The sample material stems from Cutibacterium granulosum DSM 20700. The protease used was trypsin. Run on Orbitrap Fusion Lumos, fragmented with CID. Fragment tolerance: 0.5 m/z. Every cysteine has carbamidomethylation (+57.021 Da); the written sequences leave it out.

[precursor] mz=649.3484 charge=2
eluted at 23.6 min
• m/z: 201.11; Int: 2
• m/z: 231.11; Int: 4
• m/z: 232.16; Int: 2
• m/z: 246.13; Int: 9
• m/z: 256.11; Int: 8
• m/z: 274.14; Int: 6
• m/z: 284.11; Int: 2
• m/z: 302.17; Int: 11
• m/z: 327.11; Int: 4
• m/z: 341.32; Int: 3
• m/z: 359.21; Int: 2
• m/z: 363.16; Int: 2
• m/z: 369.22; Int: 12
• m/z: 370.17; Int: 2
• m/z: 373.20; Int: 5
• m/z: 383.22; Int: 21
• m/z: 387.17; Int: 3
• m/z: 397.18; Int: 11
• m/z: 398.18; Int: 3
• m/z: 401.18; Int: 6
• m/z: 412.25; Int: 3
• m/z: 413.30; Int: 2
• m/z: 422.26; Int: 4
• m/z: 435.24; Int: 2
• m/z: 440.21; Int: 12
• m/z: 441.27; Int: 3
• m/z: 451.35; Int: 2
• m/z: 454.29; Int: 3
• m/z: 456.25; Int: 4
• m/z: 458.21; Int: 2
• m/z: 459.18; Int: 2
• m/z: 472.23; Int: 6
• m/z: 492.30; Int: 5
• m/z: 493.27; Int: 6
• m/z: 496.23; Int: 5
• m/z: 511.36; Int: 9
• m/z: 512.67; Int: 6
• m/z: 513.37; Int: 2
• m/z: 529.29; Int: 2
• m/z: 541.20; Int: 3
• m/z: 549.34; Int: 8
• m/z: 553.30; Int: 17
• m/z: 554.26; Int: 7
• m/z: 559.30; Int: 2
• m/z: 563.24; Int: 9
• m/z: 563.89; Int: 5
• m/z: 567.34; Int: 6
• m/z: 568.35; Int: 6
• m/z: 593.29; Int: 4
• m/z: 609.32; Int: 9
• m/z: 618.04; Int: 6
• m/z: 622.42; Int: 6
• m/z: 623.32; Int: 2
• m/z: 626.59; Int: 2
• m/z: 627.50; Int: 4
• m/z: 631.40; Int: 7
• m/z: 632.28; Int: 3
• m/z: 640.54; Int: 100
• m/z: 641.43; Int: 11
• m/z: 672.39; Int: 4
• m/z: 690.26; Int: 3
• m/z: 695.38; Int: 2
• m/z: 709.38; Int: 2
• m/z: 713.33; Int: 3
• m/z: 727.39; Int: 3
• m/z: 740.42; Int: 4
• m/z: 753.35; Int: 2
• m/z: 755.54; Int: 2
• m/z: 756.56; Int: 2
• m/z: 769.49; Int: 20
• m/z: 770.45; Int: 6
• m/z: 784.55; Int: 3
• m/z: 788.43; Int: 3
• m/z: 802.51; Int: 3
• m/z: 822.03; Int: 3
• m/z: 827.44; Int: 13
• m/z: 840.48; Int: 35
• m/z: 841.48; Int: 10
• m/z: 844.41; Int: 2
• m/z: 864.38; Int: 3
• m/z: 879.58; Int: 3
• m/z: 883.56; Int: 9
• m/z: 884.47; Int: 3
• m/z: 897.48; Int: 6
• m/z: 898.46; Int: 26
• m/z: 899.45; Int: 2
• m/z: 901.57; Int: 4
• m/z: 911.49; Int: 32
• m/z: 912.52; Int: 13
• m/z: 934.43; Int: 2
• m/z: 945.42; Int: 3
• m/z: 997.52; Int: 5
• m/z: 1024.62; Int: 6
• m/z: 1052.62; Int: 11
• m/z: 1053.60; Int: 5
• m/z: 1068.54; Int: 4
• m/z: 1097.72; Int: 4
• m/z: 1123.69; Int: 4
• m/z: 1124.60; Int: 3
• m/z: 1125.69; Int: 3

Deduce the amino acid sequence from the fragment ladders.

Precursor m/z = 649.3484, charge = 2+, neutral mass = 1296.682 Da.

Beginning at water plus a proton (19.018), read the y ions from the C-terminus:
y? 383.22: +364.20 = a stretch that the mass alone does not identify
y? 496.23: +113.01 = L/I
y? 553.30: +57.07 = G
y? 769.49: +216.19 = a gap that fits D + T, or E + S (order open)
y? 840.48: +70.99 = A
y? 911.49: +71.01 = A
Intact peptide (MH+) less the final y ion: 386.20 = a stretch that the mass alone does not identify

The b-ion series, read from the N-terminus, with a start of 1.007 (one proton):
b? 274.14: +273.13 = a gap that fits C(+57.02) + L/I, or S + W (order open)
b? 387.17: +113.03 = L/I
b? 458.21: +71.04 = A
b? 529.29: +71.08 = A
b? 802.51: +273.22 = a gap that fits C(+57.02) + L/I, or S + W (order open)
b? 1052.62: +250.11 = a gap that fits H + L/I, or S + Y (order open)
b? 1123.69: +71.07 = A
From: last b ion; to: whole peptide (MH+ - H2O); difference: 155.99 = R

Across the two ladders, b 1052.62 to the complement of y 383.22: 137.14 = H

These singly charged ions give only part of the sequence: [273.13]LAA[216.19]GLHAR. I and L are not distinguished.

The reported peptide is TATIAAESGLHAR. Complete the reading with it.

273.13: TAT, 273.132 by calculation
216.19: ES, 216.075 by calculation
The peptide's calculated mass is 1296.679 Da.

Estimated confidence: 99%
Annotated peaks:
y2+ or a3+ 246.13
b3-H2O+ 256.11
b3+ 274.14
b4-H2O+ 369.22
b4-H2O+ 13C 370.17
y3+ 383.22
b4+ 387.17
b5-H2O+ 440.21
b5+ 458.21
y4+ 496.23
b6-H2O+ 511.36
b6+ 529.29
y5+ 553.30
y5+ 13C 554.26
y11++ 563.24
y6-H2O+ 622.42
p-H2O++ 640.54
b8-H2O+ 727.39
y7+ 769.49
y7+ 13C 770.45
b9+ 802.51
y8+ 840.48
y8+ 13C 841.48
b10-H2O+ 897.48
y9+ 911.49
y9+ 13C 912.52
b11+ 1052.62
b11+ 13C 1053.60
b12+ 1123.69
b12+ 13C 1124.60